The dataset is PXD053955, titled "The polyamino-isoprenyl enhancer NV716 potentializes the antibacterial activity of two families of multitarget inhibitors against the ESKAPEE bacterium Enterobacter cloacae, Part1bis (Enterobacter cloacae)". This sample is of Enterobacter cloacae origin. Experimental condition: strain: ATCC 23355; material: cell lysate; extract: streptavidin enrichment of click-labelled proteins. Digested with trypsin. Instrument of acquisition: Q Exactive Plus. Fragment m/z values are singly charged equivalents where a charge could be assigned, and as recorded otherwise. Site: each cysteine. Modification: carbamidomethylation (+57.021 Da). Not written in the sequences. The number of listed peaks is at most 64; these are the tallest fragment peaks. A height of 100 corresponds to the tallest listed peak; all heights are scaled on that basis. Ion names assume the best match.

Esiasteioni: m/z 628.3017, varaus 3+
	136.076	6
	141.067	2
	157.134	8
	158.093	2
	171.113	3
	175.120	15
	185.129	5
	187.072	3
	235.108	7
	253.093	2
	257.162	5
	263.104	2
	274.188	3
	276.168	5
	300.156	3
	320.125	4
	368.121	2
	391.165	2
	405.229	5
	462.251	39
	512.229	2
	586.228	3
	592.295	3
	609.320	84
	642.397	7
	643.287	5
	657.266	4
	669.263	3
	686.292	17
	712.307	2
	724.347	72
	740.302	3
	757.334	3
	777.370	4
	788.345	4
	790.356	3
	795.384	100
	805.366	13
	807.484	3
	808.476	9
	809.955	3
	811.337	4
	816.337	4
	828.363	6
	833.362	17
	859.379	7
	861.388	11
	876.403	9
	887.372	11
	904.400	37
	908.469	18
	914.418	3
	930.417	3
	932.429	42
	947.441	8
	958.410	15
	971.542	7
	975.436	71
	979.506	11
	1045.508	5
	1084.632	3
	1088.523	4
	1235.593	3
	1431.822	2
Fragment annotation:
ion	m/z
y1 +R	175.120
y2 +V	274.188
y3 +M	405.229
y4 +G	462.251
y5 +F	609.320
y6 +D	724.347
y7 +A	795.384
y8 +I	908.469
y9 +A	979.506
b5	686.292
b6 +F	833.362
b7 +A	904.400
b8 +A	975.436
b9 +I	1088.523
b14++	805.366
y1-NH3	158.093
y2-NH3	257.162
y5-NH3	592.295
y7-H2O	777.370
b5-NH3	669.263
b6-NH3	816.337
b7-NH3	887.372
b8-NH3	958.410
a7	876.403
a8	947.441
internal AI-CO	157.134
internal AI	185.129
internal AD	187.072
internal DF-CO	235.108
internal DH	253.093
internal DF	263.104
internal IAD	300.156
internal DFG	320.125
internal DHD	368.121
internal ADFG	391.165
Rank 1: FK[Carbamyl]DHDFAAIADFGMVR
Confidence in the match: 0.90
Alternative assignments: none
Modifications: carbamylation on K2
Bonds covered: 11 of 15
Measured neutral mass: 1881.883 Da
Residues the ladder does not order: F1-D5